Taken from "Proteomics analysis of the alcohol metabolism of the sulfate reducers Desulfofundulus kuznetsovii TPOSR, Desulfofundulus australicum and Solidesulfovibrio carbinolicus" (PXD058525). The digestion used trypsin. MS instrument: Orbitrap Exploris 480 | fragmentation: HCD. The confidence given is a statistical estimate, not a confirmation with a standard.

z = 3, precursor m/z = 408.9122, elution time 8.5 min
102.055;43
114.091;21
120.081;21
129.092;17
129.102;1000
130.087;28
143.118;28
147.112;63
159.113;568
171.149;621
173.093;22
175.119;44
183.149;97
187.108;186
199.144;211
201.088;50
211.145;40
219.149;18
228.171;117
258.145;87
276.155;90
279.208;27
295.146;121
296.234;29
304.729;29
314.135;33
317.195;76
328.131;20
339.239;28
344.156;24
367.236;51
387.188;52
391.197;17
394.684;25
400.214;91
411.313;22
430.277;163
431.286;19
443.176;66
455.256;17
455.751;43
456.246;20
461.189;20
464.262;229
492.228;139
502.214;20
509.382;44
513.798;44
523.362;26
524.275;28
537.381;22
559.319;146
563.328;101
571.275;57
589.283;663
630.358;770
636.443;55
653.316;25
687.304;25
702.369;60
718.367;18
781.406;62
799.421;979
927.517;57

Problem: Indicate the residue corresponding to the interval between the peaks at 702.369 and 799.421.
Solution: Observed difference: 97.052. Matching residue: proline (P). Residue mass: 97.053.

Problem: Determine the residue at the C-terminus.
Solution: Lysine, symbol K.

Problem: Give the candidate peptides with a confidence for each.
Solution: VVVKPLPSEEK
How sure: secure, 99%

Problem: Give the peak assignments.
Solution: imm E at 102.055 | y1-H2O at 129.102 | y1-NH3 at 130.087 | y1 at 147.112 | a2 at 171.149 | int(PL-CO) at 183.149 | b2 at 199.144 | int(PL) at 211.145 | int(VK) at 228.171 | y2-H2O at 258.145 | y2 at 276.155 | y5++ at 295.146 | int(PSE) at 314.135 | int(KPL) at 339.239 | y3-H2O at 387.188 | y7++ at 400.214 | int(PSEE) at 443.176 | y8-H2O++ at 455.256 | y8-NH3++ at 455.751 | y8++ at 464.262 | y4 at 492.228 | y9++ at 513.798 | b5 at 523.362 | int(PLPSE) at 524.275 | y10++ at 563.328 | y5-H2O at 571.275 | y5 at 589.283 | b6 at 636.443 | int(PLPSEE) at 653.316 | y6 at 702.369 | y7-H2O at 781.406 | y7 at 799.421 | y8 at 927.517

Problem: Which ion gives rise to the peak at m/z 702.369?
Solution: The signal at m/z 702.369 corresponds to y6, namely the last 6 residues (LPSEEK), charge 1+.

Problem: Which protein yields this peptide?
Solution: Co-chaperonin GroES (groES, A0A1M4XD34, Desulfofundulus australicus), residues 10 to 20 (shared; other genes: 1).